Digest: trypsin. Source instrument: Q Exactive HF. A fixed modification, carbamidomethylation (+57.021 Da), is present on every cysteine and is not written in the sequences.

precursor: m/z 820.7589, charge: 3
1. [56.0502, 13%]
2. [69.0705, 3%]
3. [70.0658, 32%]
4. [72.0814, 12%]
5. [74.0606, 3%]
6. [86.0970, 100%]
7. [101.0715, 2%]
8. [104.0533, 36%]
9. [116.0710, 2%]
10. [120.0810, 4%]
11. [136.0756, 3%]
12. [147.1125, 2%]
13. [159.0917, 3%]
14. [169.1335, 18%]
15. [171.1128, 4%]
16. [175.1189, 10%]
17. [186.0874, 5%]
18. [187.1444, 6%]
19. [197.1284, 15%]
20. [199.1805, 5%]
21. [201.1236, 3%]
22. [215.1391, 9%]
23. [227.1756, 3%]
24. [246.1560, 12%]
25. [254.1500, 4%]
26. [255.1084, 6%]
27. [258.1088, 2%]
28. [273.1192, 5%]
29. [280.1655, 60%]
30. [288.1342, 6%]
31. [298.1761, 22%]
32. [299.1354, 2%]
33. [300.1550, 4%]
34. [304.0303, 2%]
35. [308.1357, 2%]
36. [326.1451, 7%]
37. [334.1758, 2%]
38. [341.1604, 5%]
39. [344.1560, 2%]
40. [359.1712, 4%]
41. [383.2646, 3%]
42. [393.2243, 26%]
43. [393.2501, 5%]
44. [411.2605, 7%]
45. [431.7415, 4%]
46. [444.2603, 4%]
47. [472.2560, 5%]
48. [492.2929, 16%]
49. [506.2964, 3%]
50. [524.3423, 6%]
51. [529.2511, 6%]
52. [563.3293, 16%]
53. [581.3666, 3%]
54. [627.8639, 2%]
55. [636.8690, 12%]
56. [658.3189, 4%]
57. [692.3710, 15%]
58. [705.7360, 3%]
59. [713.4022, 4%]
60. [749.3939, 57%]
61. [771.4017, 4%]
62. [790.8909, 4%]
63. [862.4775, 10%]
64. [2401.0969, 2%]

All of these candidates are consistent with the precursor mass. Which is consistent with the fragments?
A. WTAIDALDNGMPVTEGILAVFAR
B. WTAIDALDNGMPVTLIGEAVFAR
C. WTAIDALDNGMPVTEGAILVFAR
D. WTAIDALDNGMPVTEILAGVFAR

Answer: B, WTAIDALDNGMPVTLIGEAVFAR.

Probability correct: 99%
Assignments: imm L/I = 86.10, int. PVT-H2O = 280.17, y7 = 749.39, imm M = 104.05, imm P = 70.07, y3 = 393.22, int. PVT = 298.18, int. PV-CO = 169.13, y5 = 563.33, y4 = 492.29, y6 = 692.37, int. PV = 197.13, y2 = 246.16, imm V = 72.08, y12(2+) = 636.87, y1 = 175.12, y8 = 862.48, int. TL = 215.14, int. PVTL = 411.26, b2 = 288.13, int. PVTLI = 524.34, int. TL-CO = 187.14, b3-H2O = 341.16, b4 = 472.26, int. LI-CO = 199.18, int. IG = 171.11, a4 = 444.26, imm F = 120.08, int. AID = 300.16, y8(2+) = 431.74, b6 = 658.32, b3 = 359.17, b7 = 771.40, imm T = 74.06, int. LI = 227.18, imm W = 159.09, int. PVTLIG = 581.37, int. VT = 201.12, y12-H2O(2+) = 627.86, int. GEA = 258.11